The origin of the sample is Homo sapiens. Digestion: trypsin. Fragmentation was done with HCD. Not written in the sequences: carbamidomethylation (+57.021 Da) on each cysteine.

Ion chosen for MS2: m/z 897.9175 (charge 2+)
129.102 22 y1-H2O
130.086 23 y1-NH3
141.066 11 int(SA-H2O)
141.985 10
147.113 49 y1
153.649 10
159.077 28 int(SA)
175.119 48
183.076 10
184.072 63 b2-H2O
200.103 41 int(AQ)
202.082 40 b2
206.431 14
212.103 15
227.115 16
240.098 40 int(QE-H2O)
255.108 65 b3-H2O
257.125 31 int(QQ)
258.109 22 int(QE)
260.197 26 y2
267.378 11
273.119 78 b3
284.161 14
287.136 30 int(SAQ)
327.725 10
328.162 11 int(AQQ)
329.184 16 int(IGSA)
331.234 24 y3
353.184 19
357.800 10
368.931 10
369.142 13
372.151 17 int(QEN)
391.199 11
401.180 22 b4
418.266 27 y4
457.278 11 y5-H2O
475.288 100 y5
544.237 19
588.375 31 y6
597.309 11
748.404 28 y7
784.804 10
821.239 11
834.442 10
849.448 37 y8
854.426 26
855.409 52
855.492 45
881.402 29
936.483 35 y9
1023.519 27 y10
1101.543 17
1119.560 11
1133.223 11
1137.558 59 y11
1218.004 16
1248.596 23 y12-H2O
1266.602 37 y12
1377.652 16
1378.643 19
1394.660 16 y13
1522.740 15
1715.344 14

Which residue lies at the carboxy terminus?
The residue is lysine (K).

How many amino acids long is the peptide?
Its length is 17 residues.

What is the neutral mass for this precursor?
A neutral mass of 1793.820 Da follows from (m/z − 1.00728) × 2.

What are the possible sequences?
[Carbamyl]-ASAQQENSSTCIGSAIK (0.99)